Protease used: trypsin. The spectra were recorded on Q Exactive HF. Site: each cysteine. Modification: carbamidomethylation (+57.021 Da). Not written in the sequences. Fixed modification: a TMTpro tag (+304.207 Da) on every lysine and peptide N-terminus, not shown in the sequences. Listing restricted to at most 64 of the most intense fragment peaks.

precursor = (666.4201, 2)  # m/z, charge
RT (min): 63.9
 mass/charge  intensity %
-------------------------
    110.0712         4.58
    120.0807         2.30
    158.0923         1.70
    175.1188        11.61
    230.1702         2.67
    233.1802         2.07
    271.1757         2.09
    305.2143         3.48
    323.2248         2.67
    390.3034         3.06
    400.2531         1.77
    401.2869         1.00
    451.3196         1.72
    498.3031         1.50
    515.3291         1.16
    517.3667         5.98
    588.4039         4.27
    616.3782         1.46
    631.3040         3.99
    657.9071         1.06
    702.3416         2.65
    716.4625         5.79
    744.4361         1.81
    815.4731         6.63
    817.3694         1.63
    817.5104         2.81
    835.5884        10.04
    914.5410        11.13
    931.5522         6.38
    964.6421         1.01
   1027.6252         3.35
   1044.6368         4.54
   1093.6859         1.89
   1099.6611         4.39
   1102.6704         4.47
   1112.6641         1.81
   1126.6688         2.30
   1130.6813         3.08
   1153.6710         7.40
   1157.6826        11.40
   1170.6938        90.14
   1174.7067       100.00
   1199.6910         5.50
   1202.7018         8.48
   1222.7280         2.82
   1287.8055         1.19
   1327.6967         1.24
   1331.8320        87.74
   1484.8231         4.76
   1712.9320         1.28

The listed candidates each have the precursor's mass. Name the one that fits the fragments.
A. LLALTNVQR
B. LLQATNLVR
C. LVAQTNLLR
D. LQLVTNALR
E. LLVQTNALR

Option: C; peptide: LVAQTNLLR.

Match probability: 0.99
Fragment ions: 175.1188 = y(1) +R; 401.2869 = y(3) +LL; 515.3291 = y(4) +N; 616.3782 = y(5) +T; 744.4361 = y(6) +Q; 815.4731 = y(7) +A; 914.5410 = y(8) +V; 517.3667 = b(2) +LV; 588.4039 = b(3) +A; 716.4625 = b(4) +Q; 817.5104 = b(5) +T; 931.5522 = b(6) +N; 1044.6368 = b(7) +L; 158.0923 = y(1)-NH3; 271.1757 = y(2)-NH3; 498.3031 = y(4)-NH3; 390.3034 = a(1); 657.9071 = prec-NH3^2+; 1331.8320 = prec; 305.2143 = whole tag